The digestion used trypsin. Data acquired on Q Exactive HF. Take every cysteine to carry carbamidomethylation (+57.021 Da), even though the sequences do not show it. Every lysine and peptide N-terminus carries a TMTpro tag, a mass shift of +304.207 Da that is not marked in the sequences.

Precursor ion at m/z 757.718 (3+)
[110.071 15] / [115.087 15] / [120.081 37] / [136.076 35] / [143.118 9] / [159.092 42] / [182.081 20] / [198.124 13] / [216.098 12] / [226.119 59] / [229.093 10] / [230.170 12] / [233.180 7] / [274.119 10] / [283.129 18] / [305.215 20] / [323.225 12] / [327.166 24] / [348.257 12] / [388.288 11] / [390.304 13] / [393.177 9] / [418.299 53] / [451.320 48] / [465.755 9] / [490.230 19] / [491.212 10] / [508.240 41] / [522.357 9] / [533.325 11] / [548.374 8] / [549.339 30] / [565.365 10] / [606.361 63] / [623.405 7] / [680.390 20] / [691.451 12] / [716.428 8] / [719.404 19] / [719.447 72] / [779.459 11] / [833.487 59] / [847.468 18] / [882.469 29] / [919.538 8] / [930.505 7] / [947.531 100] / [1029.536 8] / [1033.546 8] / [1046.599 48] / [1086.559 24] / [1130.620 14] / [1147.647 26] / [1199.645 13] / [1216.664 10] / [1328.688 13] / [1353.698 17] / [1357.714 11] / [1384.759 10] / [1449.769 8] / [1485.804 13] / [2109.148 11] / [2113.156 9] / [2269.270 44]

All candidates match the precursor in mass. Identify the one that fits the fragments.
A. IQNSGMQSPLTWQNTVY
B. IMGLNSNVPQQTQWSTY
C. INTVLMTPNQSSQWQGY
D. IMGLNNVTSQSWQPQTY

Chosen: D (IMGLNNVTSQSWQPQTY).

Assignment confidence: 99%
What each peak is: 947.531 b6, 719.447 b4, 606.361 b3, 833.487 b5, 226.119 internal QP, 418.299 b1, 1046.599 b7, 159.092 W immonium, 508.240 y4, 136.076 Y immonium, 549.339 b2, 1147.647 b8, 327.166 internal PQT, 182.081 y1, 305.215 intact tag, 490.230 y4-H2O, 283.129 y2, 1130.620 b8-NH3, 390.304 a1, 198.124 internal QP-CO, 691.451 a4, 216.098 internal SQ, 1216.664 b9-H2O, 229.093 internal NN, 491.212 y4-NH3, 274.119 internal SW, 393.177 y3-H2O, 919.538 a6, 1449.769 b11, 930.505 b6-NH3